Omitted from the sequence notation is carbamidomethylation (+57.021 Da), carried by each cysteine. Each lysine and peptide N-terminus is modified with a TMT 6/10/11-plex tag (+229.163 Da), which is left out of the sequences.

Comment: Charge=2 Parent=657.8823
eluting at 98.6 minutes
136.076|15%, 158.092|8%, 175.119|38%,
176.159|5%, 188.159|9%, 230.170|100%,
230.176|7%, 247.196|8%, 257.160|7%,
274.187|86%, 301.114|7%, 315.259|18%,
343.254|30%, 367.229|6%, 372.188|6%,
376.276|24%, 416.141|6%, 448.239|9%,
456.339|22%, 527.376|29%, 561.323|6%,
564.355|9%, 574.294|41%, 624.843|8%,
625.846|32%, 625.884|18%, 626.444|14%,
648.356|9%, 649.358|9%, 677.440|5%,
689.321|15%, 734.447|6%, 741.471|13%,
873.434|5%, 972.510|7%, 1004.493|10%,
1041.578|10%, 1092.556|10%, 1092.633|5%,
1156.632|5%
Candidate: ILAVN(deam)GQDVR
Chance of being right: 99%
Mods: deamidation on N5 | Chemical formula: C54[13C]4H100N15[15N]O18 | Calculated monoisotopic mass: 1313.7506 Da | Bond coverage: 7 of 9 | Residues whose order the peaks leave open: G6-D8
Fragment ions: y1-NH3 = 158.09; y1 = 175.12; tag ion = 230.17; y2-NH3 = 257.16; y2 = 274.19; int(N(deam)GQ) = 301.11; a1 = 315.26; b1 = 343.25; y3-NH3 = 372.19; int(N(deam)GQD) = 416.14; b2 = 456.34; b3 = 527.38; y5 = 574.29; b4 = 626.44; y6 = 689.32; b5 = 741.47; y9 = 972.51; b8 = 1041.58

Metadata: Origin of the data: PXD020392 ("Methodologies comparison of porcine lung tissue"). The sample derives from Sus scrofa domesticus. The study compares lung proteomes of control pigs and pigs that breathed hydrogen sulfide, using this as a test case for MS2, SPS-MS3 and real-time-search MS3 acquisition of TMT-labelled peptides. All conditions are pooled in one TMT 11-plex, so each run holds a mix of control and H2S samples and differs only in acquisition method. Protease for the digest: trypsin. Instrument and fragmentation method: Orbitrap Fusion Lumos, HCD.